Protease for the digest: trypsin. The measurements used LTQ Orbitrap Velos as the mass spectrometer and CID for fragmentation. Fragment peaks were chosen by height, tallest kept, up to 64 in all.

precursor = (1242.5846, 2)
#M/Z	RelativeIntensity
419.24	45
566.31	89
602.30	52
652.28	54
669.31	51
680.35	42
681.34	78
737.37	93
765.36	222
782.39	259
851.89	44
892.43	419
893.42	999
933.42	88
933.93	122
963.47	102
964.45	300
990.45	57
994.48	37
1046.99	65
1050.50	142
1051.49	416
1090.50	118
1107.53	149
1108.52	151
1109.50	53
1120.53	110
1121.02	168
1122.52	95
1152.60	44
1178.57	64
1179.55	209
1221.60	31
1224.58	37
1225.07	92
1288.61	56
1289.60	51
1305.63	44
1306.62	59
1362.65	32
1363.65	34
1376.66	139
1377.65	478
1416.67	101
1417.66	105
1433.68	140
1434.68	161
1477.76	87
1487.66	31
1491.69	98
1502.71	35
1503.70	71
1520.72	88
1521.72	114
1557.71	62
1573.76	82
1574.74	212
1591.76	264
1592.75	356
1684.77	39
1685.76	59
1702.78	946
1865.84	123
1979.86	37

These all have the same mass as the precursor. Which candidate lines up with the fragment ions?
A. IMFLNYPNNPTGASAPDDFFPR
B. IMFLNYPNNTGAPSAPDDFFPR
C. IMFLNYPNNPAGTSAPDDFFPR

Candidate A. b and y ions matched in the spectrum: 25 for A, 21 for B and 21 for C.

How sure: 99%
Marked peaks: y7 893.42 | y16 1702.78 | y13 1377.65 | y9 1051.49 | b15 M+1 1592.75 | y8 964.45 | b15 1591.76 | b6 782.39 | b6-NH3 765.36 | b15-NH3 1574.74 | y11 1179.55 | y20^2 M+1 1121.02 | b13 M+1 1434.68 | b9 1107.53 | b13 1433.68 | y17 1865.84 | y17^2 M+1 933.93 | b9-NH3 1090.50 | b14 M+1 1521.72 | y20^2 1120.53 | b13-NH3 M+1 1417.66 | b13-NH3 1416.67 | y14 1491.69 | y10 1122.52 | y4 566.31 | b14 1520.72 | y17^2 933.42 | b15-H2O 1573.76 | y5 681.34 | b14-NH3 1503.70 | y19^2 1046.99 | y16-NH3 1685.76 | b11 M+1 1306.62 | y18^2 990.45 | b11-NH3 1288.61 | b5-NH3 602.30 | y3 419.24 | y16^2 851.89 | b11 1305.63 | y16-H2O 1684.77 | y18 1979.86 | b14-H2O 1502.71 | b12 M+1 1363.65 | b12 1362.65